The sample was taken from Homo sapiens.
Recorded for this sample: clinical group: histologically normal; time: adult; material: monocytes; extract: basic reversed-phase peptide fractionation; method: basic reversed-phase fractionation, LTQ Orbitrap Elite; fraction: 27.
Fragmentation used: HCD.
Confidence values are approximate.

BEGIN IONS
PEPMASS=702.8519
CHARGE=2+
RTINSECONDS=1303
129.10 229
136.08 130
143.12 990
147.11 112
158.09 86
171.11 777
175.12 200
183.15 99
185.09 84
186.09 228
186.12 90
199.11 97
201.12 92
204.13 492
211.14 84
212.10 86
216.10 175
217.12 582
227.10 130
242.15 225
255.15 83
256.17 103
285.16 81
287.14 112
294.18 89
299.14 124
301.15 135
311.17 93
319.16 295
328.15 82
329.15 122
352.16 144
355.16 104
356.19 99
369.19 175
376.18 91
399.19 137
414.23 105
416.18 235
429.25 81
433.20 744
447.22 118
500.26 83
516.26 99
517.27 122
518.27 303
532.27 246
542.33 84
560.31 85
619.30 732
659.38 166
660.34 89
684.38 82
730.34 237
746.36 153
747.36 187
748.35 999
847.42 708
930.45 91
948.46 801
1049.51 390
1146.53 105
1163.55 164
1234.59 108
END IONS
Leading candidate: GLANTTVESVNDGK - secure
Bond coverage: 12 of 13
From protein: Dihydropyrimidine dehydrogenase [NADP(+)] (DPYD, Q12882)
Location: 484-497
Observed mass: 1403.689 Da
Order not fixed by the main ion series: G1-L2
Explained peaks: y1-H2O = 129.10, a2 = 143.12, y1 = 147.11, int. AN-CO = 158.09, b2 = 171.11, int. AN = 186.09, y2-H2O = 186.12, int. TV = 201.12, y2 = 204.13, int. NT = 216.10, b3 = 242.15, int. ANT = 287.14, y3-H2O = 301.15, y3 = 319.16, int. VND = 329.15, b4 = 356.19, y4-NH3 = 416.18, y4 = 433.20, y5 = 532.27, y6 = 619.30, y7-H2O = 730.34, y7 = 748.35, y8 = 847.42, y9-H2O = 930.45, y9 = 948.46, y10 = 1049.51, y11-NH3 = 1146.53, y11 = 1163.55, y12 = 1234.59